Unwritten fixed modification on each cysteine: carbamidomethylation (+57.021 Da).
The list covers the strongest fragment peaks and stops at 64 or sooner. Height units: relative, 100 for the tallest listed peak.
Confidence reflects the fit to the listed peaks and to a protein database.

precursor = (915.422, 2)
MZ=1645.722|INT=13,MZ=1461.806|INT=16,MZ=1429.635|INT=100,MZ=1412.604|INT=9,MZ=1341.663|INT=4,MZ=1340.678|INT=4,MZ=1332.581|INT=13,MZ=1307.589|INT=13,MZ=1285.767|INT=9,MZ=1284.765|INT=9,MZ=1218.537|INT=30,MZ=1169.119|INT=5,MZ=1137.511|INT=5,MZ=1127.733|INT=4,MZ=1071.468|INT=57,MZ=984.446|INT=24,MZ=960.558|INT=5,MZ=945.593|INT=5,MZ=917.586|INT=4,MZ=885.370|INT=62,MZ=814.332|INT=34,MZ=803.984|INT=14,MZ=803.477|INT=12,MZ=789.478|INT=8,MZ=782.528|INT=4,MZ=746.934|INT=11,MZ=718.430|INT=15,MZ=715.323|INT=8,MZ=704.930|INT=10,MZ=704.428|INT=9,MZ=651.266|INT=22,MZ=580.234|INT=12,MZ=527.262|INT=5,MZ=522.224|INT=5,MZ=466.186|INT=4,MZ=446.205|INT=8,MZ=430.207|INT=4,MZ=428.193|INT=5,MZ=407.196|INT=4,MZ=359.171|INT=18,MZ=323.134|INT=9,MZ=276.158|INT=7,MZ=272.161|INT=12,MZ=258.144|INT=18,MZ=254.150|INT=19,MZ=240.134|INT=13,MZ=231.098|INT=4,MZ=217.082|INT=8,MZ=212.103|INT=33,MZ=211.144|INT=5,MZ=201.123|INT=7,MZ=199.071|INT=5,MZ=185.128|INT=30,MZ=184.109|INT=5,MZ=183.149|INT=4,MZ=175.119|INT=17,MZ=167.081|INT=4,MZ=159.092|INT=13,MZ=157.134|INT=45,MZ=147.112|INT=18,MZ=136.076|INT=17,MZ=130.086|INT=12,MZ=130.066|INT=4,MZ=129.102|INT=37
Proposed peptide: AISEPNFSVAYANMCR, probability 99%
PTMs: only the fixed ones
Formula: C78H120N22O25S2
Matched intensity: 68%
Backbone bonds with an ion: 13 of 15
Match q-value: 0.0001
Protein: Uncharacterized protein (DPMN_123942, A0A9D4JS11)
Observed mass: 1828.829 Da
Order not shown by the fragments: A1-I2, M14-C15
Peak assignments: y1+ at 175.119 | y3+ at 466.186 | y4+ at 580.234 | y5+ at 651.266 | y6+ at 814.332 | y7+ at 885.370 | y8+ at 984.446 | y9+ at 1071.468 | y10+ at 1218.537 | y11+ at 1332.581 | y12+ at 1429.635 | y12++ at 715.323 | y14+ at 1645.722 | b2+ at 185.128 | b3+ at 272.161 | y12-NH3+ at 1412.604 | b3-H2O+ at 254.150 | a2+ at 157.134 | internal PN-CO at 184.109 | internal SE-H2O at 199.071 | internal IS at 201.123 | internal PN at 212.103 | internal SE at 217.082 | internal SVA-H2O at 240.134 | internal SVA at 258.144 | internal PNF at 359.171 | internal PNFS at 446.205 | imm. Y at 136.076

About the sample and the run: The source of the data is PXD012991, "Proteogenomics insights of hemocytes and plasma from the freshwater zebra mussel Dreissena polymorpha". Taxonomy: Dreissena polymorpha. The protease used was trypsin. Spectra from Q Exactive.